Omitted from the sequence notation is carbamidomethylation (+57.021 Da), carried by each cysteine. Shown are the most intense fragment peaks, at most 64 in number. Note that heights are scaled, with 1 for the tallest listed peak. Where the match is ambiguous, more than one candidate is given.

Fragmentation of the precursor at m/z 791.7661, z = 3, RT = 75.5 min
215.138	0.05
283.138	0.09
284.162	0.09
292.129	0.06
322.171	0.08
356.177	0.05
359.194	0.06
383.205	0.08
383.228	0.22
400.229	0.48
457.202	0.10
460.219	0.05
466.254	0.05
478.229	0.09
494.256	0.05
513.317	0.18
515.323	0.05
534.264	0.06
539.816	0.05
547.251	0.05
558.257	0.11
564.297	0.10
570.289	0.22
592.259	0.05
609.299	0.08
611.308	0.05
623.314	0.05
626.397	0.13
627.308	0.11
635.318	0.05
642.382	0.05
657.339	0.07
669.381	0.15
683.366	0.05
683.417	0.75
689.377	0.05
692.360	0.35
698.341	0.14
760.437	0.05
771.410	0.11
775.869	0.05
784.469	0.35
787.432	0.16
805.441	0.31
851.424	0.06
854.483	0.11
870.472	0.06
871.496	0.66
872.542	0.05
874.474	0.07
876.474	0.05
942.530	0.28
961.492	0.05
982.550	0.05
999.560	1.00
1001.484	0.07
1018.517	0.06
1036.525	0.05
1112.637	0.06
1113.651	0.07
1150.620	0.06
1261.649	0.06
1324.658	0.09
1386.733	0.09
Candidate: LTSVYQISSGPQLGASTGLLPQR
Reliability: 99%
Theoretical neutral mass: 2372.2700 Da; Mass error: +2.7 ppm; Share of listed intensity explained: 71%; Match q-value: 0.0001; Observed mass: 2372.276 Da
Peak labels: 215.138 b2, 283.138 internal GPQ, 284.162 b3-H2O, 292.129 internal YQ, 359.194 internal STGL, 383.205 y3-NH3, 383.228 b4-H2O, 400.229 y3, 478.229 internal SVYQ, 513.317 y4, 564.297 b5, 626.397 y5, 669.381 y13++, 683.417 y6, 689.377 y14-NH3++, 692.360 b6, 784.469 y7, 787.432 b7-H2O, 805.441 b7, 854.483 y8-NH3, 871.496 y8, 874.474 b8-H2O, 942.530 y9, 961.492 b9-H2O, 999.560 y10, 1018.517 b10-H2O, 1036.525 b10, 1112.637 y11, 1261.649 b12

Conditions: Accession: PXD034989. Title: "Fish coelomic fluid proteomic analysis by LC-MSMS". Cleaved with trypsin. Instrument for these spectra: timsTOF Pro.